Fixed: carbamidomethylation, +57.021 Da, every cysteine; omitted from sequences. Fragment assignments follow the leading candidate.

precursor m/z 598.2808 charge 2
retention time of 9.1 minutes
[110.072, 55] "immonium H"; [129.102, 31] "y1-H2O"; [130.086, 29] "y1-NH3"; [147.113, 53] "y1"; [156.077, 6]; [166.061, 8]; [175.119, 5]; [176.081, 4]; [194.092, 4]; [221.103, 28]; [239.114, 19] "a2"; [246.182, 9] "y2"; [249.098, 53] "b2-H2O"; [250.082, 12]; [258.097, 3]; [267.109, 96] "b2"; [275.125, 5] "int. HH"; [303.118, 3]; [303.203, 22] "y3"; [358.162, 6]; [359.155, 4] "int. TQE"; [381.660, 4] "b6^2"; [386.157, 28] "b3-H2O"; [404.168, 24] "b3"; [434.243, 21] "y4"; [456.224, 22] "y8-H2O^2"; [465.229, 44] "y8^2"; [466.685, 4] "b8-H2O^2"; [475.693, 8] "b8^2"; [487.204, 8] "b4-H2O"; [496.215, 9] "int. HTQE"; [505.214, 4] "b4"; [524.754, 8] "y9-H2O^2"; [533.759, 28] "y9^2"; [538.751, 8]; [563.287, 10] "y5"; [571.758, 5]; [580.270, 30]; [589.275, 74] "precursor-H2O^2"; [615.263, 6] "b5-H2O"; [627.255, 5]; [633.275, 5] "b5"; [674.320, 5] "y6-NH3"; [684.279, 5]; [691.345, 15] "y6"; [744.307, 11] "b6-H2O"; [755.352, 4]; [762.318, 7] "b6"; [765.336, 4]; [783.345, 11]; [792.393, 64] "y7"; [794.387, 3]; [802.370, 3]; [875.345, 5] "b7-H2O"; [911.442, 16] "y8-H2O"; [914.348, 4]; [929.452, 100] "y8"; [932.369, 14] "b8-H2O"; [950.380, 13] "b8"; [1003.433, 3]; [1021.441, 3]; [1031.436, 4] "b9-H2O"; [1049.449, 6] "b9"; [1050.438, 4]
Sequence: EHHTQEMGVK (0.99)
PTMs: none
Elemental formula: C49H78N16O17S
Theoretical neutral mass: 1194.5452 Da
Precursor mass error: +1.6 ppm
Organism: Homo sapiens
Observed mass: 1194.547 Da
Residues the ladder does not order: none

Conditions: Organism(s): Homo sapiens. Sample details: material: saliva; clinical group: healthy; fraction: 2. Peptides were generated by digestion with trypsin. MS/MS fragmentation: HCD.